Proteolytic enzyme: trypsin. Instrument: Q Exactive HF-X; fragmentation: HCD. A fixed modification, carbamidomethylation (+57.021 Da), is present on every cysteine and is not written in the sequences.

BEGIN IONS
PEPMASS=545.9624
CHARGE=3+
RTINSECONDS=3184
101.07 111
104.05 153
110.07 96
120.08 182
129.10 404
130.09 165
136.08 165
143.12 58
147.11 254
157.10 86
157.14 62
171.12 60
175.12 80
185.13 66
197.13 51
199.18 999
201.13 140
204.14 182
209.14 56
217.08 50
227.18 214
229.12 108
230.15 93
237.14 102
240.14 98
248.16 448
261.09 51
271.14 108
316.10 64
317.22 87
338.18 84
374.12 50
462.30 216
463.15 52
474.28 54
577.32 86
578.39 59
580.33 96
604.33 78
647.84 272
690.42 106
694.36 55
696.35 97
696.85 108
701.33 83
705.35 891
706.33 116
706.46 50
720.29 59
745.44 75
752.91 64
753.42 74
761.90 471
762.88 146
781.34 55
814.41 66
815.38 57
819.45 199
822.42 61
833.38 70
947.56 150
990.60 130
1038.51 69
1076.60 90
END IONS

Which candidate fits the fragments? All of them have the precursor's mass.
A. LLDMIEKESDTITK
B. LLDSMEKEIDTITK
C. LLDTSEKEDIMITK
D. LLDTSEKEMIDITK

Answer: B

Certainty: almost certain
Fragment assignments:
* 104.05 = imm(M)
* 129.10 = y1-H2O
* 130.09 = y1-NH3
* 147.11 = y1
* 199.18 = a2
* 201.13 = internal-LD-CO
* 217.08 = internal-DT
* 227.18 = b2
* 229.12 = internal-LD
* 230.15 = y2-H2O
* 248.16 = y2
* 261.09 = internal-ME
* 462.30 = y4
* 463.15 = internal-DSME
* 474.28 = y8^2
* 604.33 = y10^2
* 647.84 = y11^2
* 690.42 = y6
* 696.35 = y12-H2O^2
* 696.85 = y12-NH3^2
* 705.35 = y12^2
* 761.90 = y13^2
* 819.45 = y7
* 947.56 = y8
* 1076.60 = y9